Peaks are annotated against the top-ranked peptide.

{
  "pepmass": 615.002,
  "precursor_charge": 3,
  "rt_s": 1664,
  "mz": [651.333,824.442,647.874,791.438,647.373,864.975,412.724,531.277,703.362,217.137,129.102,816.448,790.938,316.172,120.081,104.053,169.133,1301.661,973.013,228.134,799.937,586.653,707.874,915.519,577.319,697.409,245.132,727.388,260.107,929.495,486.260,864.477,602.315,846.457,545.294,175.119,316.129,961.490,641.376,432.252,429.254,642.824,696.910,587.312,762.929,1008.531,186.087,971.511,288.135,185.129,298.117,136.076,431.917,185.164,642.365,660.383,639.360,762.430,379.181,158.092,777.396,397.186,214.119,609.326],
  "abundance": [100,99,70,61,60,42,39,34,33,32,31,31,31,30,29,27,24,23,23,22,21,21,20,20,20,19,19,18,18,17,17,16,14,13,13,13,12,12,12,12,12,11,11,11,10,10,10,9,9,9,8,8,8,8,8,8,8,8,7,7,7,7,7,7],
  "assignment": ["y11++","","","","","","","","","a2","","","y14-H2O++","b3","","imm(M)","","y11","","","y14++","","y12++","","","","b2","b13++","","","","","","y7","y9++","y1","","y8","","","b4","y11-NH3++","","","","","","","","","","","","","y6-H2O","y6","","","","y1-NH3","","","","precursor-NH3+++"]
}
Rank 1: IMALIPDKDWNGVKSR [99%]
Modifications: none | Molecular formula: C82H135N23O23S | Monoisotopic mass: 1841.9822 Da | Intensity explained: 31% | Cleavages seen: 10 of 15 | Protein: Tetratricopeptide repeat protein (Amuc_0543, B2UP11) | Position in protein: 164-179 | Species: Akkermansia muciniphila | Order taken from the database: I1-M2, P6-D7, N11-V13, K14-S15
Further peaks fit a co-eluting peptide: EWVITAPEGTK (2+, m/z 615.83): 316.129 -> b2, 531.277 -> y5, 602.315 -> y6, 703.362 -> y7, 816.448 -> y8, 915.519 -> y9

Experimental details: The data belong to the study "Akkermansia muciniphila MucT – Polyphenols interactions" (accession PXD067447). Sampled organism(s): Akkermansia muciniphila ATCC BAA-835. Cleavage enzyme: trypsin. The peptide ions were fragmented by HCD; the mass spectrometer was Orbitrap Exploris 480.